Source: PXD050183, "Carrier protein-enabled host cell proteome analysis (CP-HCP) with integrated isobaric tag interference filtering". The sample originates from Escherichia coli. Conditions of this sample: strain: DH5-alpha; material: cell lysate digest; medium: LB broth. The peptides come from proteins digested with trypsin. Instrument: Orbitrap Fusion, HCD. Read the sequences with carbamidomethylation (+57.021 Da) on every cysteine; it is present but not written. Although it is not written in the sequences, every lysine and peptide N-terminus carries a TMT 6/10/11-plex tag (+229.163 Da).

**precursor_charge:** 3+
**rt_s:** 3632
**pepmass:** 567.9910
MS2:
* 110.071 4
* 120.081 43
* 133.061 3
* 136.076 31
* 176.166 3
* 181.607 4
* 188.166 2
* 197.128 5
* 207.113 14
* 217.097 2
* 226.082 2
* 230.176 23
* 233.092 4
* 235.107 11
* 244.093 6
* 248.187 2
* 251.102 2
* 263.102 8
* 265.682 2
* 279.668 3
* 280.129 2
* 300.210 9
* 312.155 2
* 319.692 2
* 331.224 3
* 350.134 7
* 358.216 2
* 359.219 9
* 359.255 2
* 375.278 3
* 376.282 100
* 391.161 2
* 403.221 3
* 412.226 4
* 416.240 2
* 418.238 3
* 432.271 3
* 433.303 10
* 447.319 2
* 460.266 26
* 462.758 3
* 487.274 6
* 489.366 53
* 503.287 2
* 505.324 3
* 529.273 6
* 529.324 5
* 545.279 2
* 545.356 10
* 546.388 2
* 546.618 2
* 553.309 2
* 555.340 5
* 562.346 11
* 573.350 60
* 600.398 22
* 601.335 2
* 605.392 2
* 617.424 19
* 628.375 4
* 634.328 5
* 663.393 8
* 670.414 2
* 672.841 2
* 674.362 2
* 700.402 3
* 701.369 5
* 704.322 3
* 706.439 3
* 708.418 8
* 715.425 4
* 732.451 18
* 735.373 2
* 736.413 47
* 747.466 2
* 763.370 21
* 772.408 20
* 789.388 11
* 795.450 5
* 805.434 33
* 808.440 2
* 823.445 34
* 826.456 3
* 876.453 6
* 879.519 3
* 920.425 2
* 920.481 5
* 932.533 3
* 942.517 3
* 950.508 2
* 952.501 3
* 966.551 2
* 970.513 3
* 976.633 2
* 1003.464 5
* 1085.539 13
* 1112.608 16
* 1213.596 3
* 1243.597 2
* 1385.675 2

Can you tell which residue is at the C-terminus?
Lysine, i.e. K.

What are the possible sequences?
ETLYSFDQLK [0.99]

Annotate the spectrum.
376.282 y1 | 573.350 b3 | 489.366 y2 | 736.413 b4 | 120.081 Imm-F | 823.445 b5 | 805.434 b5-H2O | 136.076 Imm-Y | 460.266 b2 | 600.398 y3-NH3 | 617.424 y3 | 732.451 y4 | 1112.608 y7-NH3 | 207.113 internal-SF-CO | 1085.539 b7 | 235.107 internal-SF | 545.356 a3 | 359.219 b1 | 263.102 internal-FD | 708.418 a4 | 350.134 internal-SFD | 244.093 internal-DQ | 795.450 a5 | 555.340 b3-H2O | 233.092 internal-YS-H2O | 715.425 y4-NH3 | 952.501 b6-H2O | 970.513 b6 | 879.519 y5 | 1213.596 b8 | 942.517 a6 | 432.271 a2 | 331.224 a1 | 358.216 y4-NH3++ | 251.102 internal-YS | 966.551 y6 | 391.161 internal-FDQ | 217.097 internal-SF-H2O | 359.255 y1-NH3

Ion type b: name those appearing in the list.
b1, b2, b3, b4, b5, b6, b7 and b8.

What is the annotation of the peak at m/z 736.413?
mz=736.413; ion=b4; description=the first 4 residues (ETLY), charge 1+